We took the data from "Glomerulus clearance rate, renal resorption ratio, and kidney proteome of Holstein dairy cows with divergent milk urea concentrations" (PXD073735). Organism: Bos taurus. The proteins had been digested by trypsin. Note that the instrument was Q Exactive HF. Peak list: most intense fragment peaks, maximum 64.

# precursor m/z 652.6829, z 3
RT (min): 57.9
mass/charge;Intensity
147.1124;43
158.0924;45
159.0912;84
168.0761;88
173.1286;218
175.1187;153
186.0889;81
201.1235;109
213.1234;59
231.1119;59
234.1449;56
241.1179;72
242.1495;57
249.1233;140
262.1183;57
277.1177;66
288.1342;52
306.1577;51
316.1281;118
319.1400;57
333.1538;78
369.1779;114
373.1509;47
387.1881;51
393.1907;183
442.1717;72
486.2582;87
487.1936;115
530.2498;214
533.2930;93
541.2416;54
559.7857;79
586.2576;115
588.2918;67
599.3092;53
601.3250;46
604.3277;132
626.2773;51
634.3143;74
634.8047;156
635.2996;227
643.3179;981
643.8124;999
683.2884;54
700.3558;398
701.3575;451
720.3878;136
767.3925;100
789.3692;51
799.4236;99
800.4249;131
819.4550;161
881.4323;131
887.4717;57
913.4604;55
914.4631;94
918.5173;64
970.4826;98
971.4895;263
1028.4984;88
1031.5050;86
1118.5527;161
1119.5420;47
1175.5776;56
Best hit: LQEQLMGAVVMEKPNIR (60%)
What each peak is: y1-NH3 at 158.0924; y1 at 175.1187; b2 at 242.1495; y13-H2O 2+ at 720.3878; y7 at 887.4717; y16-NH3 2+ at 913.4604